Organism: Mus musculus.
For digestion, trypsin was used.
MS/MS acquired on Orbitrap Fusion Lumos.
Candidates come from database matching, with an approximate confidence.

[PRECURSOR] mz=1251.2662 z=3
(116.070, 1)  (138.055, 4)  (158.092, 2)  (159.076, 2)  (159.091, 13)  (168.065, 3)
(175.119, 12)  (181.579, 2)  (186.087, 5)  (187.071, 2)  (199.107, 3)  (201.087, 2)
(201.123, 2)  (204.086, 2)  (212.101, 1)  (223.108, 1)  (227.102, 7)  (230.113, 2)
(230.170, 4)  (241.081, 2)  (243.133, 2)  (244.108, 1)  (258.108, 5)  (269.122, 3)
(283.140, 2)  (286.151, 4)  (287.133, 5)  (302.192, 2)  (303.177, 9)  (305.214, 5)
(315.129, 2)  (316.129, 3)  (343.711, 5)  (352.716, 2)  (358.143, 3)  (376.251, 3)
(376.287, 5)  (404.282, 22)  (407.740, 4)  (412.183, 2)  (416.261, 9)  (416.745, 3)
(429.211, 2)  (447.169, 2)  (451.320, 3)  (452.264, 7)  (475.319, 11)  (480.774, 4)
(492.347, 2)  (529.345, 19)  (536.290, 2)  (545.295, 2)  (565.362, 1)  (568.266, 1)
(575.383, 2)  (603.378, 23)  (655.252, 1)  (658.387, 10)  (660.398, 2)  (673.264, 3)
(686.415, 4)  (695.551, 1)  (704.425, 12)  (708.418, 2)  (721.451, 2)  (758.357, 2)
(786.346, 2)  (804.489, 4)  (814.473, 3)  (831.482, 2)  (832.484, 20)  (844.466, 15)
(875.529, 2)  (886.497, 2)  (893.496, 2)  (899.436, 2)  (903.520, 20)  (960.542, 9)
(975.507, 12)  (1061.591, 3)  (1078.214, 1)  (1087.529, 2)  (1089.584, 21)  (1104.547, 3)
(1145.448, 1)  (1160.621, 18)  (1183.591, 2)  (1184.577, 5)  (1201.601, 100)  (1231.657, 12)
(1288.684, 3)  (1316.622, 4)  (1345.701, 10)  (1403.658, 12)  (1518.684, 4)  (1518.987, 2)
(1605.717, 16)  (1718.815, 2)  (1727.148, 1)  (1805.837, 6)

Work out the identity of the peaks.
y1 +R (175.119), y2 +Q (303.177), y3 +L (416.261), y4 +L (529.345), y5 +E (658.387), y6 +W (844.466), y7 +M (975.507), y8 +E (1104.547), y9 +P (1201.601), y10 +D (1316.622), y11 +S (1403.658), y12 +D (1518.684), y13 +S (1605.717), y14 +L (1718.815), y15 +S (1805.837), b1 +[+304.2071]-V (404.282), b2 +A (475.319), b3 +Q (603.378), b4 +T (704.425), b5 +Q (832.484), b6 +A (903.520), b7 +G (960.542), b8 +E (1089.584), b9 +A (1160.621), b10 +A (1231.657), b11 +G (1288.684), b12 +G (1345.701), y1-NH3 (158.092), y2-NH3 (286.151), y8-NH3 (1087.529), y9-H2O (1183.591), y9-NH3 (1184.577), b4-H2O (686.415), b5-H2O (814.473), b6-NH3 (886.497), a1 (376.287), a3 (575.383), a5 (804.489), a6 (875.529), a8 (1061.591), internal TG (159.076), internal GQ (186.087), internal GE (187.071), internal PE-CO (199.107), internal EA (201.087), internal SL (201.123), internal QT-H2O (212.101), internal PE (227.102), internal QT (230.113), internal EL (243.133), internal GW (244.108), internal QE (258.108), internal TGQ-H2O (269.122), internal TGQ (287.133), internal GQE (315.129), internal WE (316.129), internal PEM (358.143), internal WEL (429.211), internal EMW (447.169), internal PEMWE (673.264), internal PEMWEL (786.346), imm(W) (159.091), whole tag (305.214)

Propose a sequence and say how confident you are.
{"[+304.2071]-VAQTQAGEAAGGWTGQESLSDSDPEMWELLQR": 0.99}